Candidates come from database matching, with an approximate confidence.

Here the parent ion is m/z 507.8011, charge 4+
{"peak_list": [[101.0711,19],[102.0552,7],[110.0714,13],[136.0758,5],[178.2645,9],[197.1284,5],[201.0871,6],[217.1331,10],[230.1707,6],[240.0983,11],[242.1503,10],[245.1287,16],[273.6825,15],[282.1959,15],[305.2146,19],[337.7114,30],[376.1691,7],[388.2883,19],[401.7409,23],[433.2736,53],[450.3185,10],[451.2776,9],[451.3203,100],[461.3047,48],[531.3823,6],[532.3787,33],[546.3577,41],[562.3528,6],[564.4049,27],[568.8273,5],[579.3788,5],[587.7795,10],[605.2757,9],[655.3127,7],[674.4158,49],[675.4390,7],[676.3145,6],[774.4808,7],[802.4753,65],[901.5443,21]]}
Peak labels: 451.3203 -> y1+, 564.4049 -> y2+, 532.3787 -> b2+, 568.8273 -> b8++, 675.4390 -> y3-NH3+, 376.1691 -> internal PFM, 605.2757 -> internal PFMTGA, 101.0711 -> Imm-Q, 102.0552 -> Imm-E, 305.2146 -> whole tag
Potential peptides:
#1 VK(+304.21)PFMTGAAEQIK(+304.21) (probable)
PTMs: a TMTpro tag on K2 and a TMTpro tag on K13; Molecular formula: C80[13C]14H156N18[15N]4O24S; Error: +0.9 ppm; Explained intensity: 30%; Bond coverage: 4 of 12; Source protein: Translationally-controlled tumor protein (Tpt1, P63028); Protein positions: 111-123; Species: Mus musculus; Precursor neutral mass: 2027.175 Da; Order not fixed by the main ion series: V1-K2, P3-A8, A9-Q11

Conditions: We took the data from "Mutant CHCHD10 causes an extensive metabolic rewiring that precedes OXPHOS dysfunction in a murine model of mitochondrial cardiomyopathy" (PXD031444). Species of origin: Mus musculus. Sample details: material: heart. The protein sample was treated with trypsin for digestion. Spectra were acquired by HCD fragmentation; the instrument was Orbitrap Fusion Lumos.